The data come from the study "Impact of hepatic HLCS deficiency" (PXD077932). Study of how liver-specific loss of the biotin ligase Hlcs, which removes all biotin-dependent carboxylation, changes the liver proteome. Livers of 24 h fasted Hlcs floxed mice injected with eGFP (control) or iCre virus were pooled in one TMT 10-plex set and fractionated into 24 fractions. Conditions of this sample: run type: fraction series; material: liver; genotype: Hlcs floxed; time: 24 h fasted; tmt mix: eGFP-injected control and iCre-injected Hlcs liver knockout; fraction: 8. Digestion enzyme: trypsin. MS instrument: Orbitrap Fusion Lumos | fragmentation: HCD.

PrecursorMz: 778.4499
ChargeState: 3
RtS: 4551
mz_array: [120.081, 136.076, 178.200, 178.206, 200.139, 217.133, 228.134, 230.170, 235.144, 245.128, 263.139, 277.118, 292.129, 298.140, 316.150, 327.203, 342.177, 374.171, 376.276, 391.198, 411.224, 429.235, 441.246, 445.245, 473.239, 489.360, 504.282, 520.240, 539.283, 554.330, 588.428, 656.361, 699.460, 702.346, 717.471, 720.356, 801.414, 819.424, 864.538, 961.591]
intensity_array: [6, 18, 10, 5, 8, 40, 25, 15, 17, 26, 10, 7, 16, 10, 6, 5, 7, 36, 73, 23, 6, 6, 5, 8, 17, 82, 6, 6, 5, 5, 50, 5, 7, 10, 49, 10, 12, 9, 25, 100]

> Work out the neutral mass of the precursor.
The m/z less the proton mass (1.00728), all multiplied by 3, is 2332.328 Da.

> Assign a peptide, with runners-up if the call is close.
VYQIDTVINLNVPFEVIK[+229.1629], probability 0.99

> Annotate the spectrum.
120.081: imm(F), 136.076: imm(Y), 200.139: IN-28 internal, 228.134: IN internal, 230.170: intact tag, 235.144: a2, 245.128: b2-18, 263.139: b2, 277.118: FE internal, 292.129: YQ internal, 298.140: DTV-18 internal, 316.150: DTV internal, 327.203: VIN internal, 342.177: NLN internal, 374.171: b3-17, 376.276: y1, 391.198: b3, 429.235: IDTV internal, 441.246: NLNV internal, 473.239: VPFE internal, 489.360: y2, 504.282: b4, 520.240: YQID internal, 588.428: y3, 699.460: y4-18, 702.346: b6-18, 717.471: y4, 720.356: b6, 801.414: b7-18, 819.424: b7, 864.538: y5, 961.591: y6

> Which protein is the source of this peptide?
GTP:AMP phosphotransferase AK3, mitochondrial (Ak3, Q9WTP7), residues 105 to 122.